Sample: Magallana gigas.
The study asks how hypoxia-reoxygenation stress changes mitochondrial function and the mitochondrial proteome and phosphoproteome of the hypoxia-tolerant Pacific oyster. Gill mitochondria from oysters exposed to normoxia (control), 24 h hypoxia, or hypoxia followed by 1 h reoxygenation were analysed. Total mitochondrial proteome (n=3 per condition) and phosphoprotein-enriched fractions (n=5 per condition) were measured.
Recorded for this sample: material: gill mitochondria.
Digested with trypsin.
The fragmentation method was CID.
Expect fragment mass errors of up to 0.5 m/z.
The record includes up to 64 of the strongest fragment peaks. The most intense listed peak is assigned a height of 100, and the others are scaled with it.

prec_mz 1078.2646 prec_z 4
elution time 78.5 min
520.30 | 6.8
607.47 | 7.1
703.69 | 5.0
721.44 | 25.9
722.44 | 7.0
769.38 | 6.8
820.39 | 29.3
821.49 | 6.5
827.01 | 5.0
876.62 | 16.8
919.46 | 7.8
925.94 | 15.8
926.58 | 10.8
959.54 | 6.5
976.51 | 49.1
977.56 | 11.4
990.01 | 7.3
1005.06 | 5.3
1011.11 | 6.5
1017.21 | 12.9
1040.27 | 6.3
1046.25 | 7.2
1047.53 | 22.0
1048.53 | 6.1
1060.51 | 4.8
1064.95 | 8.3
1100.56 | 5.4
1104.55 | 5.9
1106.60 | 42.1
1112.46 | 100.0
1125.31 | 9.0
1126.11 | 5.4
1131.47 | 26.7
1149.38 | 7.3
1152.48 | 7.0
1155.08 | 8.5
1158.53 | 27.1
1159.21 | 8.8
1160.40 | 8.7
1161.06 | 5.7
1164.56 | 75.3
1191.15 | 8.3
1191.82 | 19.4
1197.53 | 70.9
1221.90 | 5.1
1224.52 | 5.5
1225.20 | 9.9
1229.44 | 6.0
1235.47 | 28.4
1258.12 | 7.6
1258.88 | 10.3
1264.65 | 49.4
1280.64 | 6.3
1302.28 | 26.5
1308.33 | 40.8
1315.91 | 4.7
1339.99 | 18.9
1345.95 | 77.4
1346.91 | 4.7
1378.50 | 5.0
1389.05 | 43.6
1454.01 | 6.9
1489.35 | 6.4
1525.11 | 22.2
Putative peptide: HTHDNIDTAADNTMDVVQDLLQSLEEAASQAGVVNSMIEK
Confidence in the match: near certain, 99%
Chemical formula: C178H289N51O69S2
Precursor mass error: +4.1 ppm
Backbone bonds with an ion: 18 of 39
Measured neutral mass: 4309.029 Da
Residues the ladder does not order: H1-M14, D19-Q22, S23-E25, E26-A27, S29-Q30, E39-K40
Peak identities: 520.30 y4 | 721.44 y6 | 722.44 y6 isotope | 769.38 b14^2+ | 820.39 y7 | 821.49 y7 isotope | 827.01 b15^2+ | 876.62 b16^2+ | 919.46 y8 | 925.94 b17^2+ | 959.54 y9-NH3 | 976.51 y9 | 977.56 y9 isotope | 990.01 b18^2+ | 1047.53 y10 | 1112.46 b31^3+ | 1131.47 b32^3+ | 1164.56 b33^3+ | 1197.53 b34^3+ | 1224.52 b22^2+ | 1235.47 b35^3+ | 1264.65 b36^3+ | 1280.64 y24^2+ | 1308.33 b37^3+ | 1345.95 b38^3+ | 1389.05 b25^2+ | 1489.35 b27^2+ | 1525.11 b28^2+